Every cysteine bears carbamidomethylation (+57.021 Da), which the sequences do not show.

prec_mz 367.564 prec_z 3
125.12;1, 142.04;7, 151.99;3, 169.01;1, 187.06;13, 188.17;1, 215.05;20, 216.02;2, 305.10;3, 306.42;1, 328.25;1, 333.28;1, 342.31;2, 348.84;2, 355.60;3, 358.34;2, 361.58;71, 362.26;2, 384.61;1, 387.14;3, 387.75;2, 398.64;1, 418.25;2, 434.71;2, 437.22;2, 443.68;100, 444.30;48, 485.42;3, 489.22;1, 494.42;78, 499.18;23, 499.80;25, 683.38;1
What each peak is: a2 or y2-NH3 (187.06), b2 (215.05), y3 (305.10), precursor-H2O+++ (361.58), y8++ (387.14), y4 (418.25), y9++ (443.68), y10-H2O++ (485.42), y10++ (494.42)
Leading candidate: LTIRAGALTGK
Assignment confidence: very strong
Elemental formula: C48H89N15O14 | Calculated mass: 1099.6713 Da | Intensity explained: 68% | Bonds covered: 5 of 10 | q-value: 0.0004 | Precursor neutral mass: 1099.670 Da | Specificity: one end was not made by the enzyme | Order not shown by the fragments: R4-A7, T9-K11

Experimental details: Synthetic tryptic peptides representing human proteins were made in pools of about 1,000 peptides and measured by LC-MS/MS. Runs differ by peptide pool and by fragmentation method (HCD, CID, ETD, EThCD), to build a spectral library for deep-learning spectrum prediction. The fragmentation method was CID, and the measurements were made on Orbitrap Fusion ETD. Fragment m/z values are accurate only to about 0.5. Origin: chemical peptide synthesis.